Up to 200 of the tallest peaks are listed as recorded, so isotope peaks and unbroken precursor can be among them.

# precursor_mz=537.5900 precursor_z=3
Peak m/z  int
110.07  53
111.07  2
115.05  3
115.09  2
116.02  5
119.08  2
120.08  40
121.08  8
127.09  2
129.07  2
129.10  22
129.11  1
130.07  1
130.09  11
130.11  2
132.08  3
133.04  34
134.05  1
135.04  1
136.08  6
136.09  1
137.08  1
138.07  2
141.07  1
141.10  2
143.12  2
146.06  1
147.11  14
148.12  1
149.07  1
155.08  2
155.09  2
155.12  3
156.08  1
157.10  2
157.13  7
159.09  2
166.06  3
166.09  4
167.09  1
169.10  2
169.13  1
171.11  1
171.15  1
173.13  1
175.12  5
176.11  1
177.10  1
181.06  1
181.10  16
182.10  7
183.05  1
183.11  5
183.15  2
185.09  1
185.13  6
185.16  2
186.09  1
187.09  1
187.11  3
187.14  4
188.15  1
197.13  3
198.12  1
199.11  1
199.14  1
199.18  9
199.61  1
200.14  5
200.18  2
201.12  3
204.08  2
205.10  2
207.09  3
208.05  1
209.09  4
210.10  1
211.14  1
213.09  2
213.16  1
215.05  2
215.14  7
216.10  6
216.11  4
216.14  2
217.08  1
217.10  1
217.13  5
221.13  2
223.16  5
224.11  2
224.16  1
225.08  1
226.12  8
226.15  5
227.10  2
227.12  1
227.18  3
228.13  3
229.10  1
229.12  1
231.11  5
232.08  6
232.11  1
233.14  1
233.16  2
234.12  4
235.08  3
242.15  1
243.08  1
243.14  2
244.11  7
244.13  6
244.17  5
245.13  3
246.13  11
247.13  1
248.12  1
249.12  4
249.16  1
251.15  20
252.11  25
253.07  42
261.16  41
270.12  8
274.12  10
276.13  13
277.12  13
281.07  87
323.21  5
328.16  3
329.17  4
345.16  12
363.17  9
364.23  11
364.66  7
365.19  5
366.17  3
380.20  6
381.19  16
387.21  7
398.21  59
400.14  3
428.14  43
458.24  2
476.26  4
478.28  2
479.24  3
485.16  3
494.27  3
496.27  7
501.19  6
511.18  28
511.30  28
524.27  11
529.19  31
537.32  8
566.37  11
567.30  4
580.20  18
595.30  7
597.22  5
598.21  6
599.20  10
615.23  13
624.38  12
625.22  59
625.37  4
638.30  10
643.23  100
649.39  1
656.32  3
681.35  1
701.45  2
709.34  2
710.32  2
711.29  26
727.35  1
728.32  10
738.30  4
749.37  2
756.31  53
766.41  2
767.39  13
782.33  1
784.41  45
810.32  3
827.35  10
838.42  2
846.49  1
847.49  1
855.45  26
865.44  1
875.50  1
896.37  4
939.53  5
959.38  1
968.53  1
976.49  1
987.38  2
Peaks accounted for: 147.11 -> y1 +K | 261.16 -> y2 +N | 398.21 -> y3 +H | 199.61 -> y3++ | 511.30 -> y4 +L | 624.38 -> y5 +L | 784.41 -> y6 +C(cam) | 855.45 -> y7 +A | 968.53 -> y8 +I | 281.07 -> b2 +C(pyrocam)H | 428.14 -> b3 +F | 529.19 -> b4 +T | 643.23 -> b5 +N | 756.31 -> b6 +I | 827.35 -> b7 +A | 987.38 -> b8 +C(cam) | 129.10 -> y1-H2O | 130.09 -> y1-NH3 | 243.14 -> y2-H2O | 244.13 -> y2-NH3 | 380.20 -> y3-H2O | 381.19 -> y3-NH3 | 494.27 -> y4-NH3 | 767.39 -> y6-NH3 | 838.42 -> y7-NH3 | 476.26 -> y8-NH3++ | 511.18 -> b4-H2O | 625.22 -> b5-H2O | 738.30 -> b6-H2O | 810.32 -> b7-NH3 | 116.02 -> a1 | 253.07 -> a2 | 400.14 -> a3 | 501.19 -> a4 | 615.23 -> a5 | 728.32 -> a6 | 157.13 -> internal IA-CO | 185.13 -> internal IA | 199.18 -> internal LL-CO | 200.14 -> internal NI-CO | 204.08 -> internal AC(cam)-CO | 216.10 -> internal TN | 221.13 -> internal FT-CO | 223.16 -> internal LH-CO | 224.11 -> internal HN-CO | 227.18 -> internal LL | 228.13 -> internal NI | 231.11 -> internal FT-H2O | 232.08 -> internal AC(cam) | 246.13 -> internal C(cam)L-CO | 249.12 -> internal FT | 251.15 -> internal LH | 252.11 -> internal HN | 274.12 -> internal C(cam)L | 345.16 -> internal IAC(cam) | 364.23 -> internal LLH | 365.19 -> internal LHN | 387.21 -> internal C(cam)LL | 458.24 -> internal IAC(cam)L | 478.28 -> internal LLHN | 524.27 -> internal C(cam)LLH | 110.07 -> imm H | 120.08 -> imm F | 133.04 -> imm C(cam) | 111.07 -> imm H isotope | 121.08 -> imm F isotope | 134.05 -> imm C(cam) isotope | 148.12 -> y1 isotope | 200.18 -> internal LL-CO isotope | 224.16 -> internal LH-CO isotope | 247.13 -> internal C(cam)L-CO isotope
Top hit: C(pyrocam)HFTNIAC(cam)LLHNK (75%)

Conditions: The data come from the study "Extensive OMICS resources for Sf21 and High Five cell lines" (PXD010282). The study covers Spodoptera frugiperda and Trichoplusia ni. Sample details: strain: Sf21; material: cells; extract: tryptic peptides, high pH reversed-phase prefractionated; method: MaxQuant Andromeda peak list, HCD FTMS. Enzymatic digestion was performed using trypsin. Charge deconvolution was applied to those fragments whose charge was readable.